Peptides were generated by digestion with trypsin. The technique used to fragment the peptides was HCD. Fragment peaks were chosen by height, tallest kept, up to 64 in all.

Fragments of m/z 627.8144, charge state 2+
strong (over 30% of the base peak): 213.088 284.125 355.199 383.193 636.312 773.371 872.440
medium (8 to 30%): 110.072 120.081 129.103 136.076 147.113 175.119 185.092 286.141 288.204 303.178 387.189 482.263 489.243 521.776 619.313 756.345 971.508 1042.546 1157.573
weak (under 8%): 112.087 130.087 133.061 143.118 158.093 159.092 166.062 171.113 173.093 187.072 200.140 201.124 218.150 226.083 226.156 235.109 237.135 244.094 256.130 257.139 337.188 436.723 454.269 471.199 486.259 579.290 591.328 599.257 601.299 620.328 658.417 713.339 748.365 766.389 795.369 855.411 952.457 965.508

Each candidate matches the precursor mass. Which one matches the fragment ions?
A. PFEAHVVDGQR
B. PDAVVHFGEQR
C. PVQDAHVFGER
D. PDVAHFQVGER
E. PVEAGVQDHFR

Pick B, PDAVVHFGEQR.

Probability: 99%
Marked peaks: immonium H 110.072, immonium R-NH3 112.087, immonium F 120.081, int(AV-CO) 143.118, y1-NH3 158.093, int(AV) 171.113, y1 175.119, a2 185.092, int(DA) 187.072, b2 213.088, int(VH) 237.135, a3 256.130, b3 284.125, int(DAV) 286.141, y2 303.178, a4 355.199, b4 383.193, y6++ 387.189, y7++ 436.723, a5 454.269, int(HFGE) 471.199, b5 482.263, y8++ 486.259, y4 489.243, y9++ 521.776, y10++ 579.290, y5 636.312, y6-NH3 756.345, b7 766.389, y6 773.371, y7-NH3 855.411, y7 872.440, b9 952.457, y8 971.508, y9 1042.546, y10 1157.573